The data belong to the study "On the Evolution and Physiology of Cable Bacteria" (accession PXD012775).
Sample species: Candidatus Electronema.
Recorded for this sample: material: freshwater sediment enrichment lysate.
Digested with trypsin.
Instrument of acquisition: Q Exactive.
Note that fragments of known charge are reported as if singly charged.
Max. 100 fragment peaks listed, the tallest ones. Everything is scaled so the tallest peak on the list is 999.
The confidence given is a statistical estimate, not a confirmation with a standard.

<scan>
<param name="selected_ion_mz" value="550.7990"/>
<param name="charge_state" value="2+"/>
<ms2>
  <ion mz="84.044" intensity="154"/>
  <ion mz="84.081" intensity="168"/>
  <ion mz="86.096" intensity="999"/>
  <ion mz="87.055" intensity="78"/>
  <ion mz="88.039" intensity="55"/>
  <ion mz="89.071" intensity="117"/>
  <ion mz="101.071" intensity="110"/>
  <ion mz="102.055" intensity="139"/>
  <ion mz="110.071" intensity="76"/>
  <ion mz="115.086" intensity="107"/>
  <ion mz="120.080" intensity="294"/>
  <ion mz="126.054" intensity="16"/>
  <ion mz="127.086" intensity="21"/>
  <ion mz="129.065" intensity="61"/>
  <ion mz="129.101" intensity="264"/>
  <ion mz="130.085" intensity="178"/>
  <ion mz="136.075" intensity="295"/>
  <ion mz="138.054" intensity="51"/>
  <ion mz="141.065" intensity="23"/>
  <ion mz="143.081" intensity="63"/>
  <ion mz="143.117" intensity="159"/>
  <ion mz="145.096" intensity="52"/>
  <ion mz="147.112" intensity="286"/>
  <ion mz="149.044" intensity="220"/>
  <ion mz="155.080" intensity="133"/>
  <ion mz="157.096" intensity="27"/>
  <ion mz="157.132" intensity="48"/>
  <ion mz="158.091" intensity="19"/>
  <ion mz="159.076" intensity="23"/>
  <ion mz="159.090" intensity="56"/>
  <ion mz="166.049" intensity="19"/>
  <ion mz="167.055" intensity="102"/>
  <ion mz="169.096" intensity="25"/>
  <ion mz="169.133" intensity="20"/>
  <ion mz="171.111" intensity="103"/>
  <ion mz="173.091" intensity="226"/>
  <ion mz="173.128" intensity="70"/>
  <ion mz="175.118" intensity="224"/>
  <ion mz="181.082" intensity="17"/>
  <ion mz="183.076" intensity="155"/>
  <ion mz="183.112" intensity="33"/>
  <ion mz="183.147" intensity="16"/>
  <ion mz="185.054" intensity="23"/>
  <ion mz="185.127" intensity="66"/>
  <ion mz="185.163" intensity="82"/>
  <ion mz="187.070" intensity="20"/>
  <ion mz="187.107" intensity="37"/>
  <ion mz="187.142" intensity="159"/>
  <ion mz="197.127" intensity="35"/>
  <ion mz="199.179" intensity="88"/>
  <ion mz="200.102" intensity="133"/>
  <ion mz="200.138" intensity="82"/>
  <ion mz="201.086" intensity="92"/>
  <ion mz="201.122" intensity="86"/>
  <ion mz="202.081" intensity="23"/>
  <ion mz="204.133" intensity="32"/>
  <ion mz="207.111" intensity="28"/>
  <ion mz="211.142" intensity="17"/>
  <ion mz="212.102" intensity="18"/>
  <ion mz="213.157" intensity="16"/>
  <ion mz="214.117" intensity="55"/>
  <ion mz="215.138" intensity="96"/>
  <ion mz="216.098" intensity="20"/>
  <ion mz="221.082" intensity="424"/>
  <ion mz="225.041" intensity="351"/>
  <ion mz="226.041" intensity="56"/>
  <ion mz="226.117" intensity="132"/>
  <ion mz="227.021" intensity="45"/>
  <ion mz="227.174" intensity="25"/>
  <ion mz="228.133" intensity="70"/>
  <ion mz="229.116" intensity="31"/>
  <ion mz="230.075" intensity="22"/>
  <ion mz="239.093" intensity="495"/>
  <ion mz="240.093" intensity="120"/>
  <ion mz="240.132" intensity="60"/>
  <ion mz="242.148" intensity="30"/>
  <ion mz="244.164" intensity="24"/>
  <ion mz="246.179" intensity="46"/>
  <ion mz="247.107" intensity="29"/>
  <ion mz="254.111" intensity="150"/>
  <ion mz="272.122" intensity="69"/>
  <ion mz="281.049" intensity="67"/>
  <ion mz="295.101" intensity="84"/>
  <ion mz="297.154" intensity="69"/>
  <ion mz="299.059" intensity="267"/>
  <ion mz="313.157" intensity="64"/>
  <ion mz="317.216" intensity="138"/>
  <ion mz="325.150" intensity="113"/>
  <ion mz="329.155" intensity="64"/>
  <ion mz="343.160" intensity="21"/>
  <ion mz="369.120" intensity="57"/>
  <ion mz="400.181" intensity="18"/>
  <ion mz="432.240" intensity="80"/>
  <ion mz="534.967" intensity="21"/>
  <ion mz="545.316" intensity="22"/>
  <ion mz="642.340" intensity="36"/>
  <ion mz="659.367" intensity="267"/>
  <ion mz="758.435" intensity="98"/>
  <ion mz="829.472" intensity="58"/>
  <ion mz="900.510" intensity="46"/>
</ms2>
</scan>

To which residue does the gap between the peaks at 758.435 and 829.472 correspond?
The gap amounts to 71.037; the matching residue is alanine (A) at residue mass 71.037.

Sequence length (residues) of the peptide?
Number of residues: 11.

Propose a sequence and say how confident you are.
EAAAVNLDGLK
How sure: high, 99%

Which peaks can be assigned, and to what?
y1 = 147.11 | y3 = 317.22 | y4 = 432.24 | y6 = 659.37 | y7 = 758.44 | y8 = 829.47 | y9 = 900.51 | b2 = 201.09 | b3 = 272.12 | b4 = 343.16 | y1-H2O = 129.10 | y1-NH3 = 130.09 | y6-NH3 = 642.34 | b2-H2O = 183.08 | b3-H2O = 254.11 | b4-H2O = 325.15 | a1 = 102.06 | a2 = 173.09 | AAA internal = 214.12 | AAV internal = 242.15 | NLDG internal = 400.18 | imm(E-H2O) = 84.04 | imm(K-NH3) = 84.08 | imm(L/I) = 86.10 | imm(N) = 87.06 | imm(D) = 88.04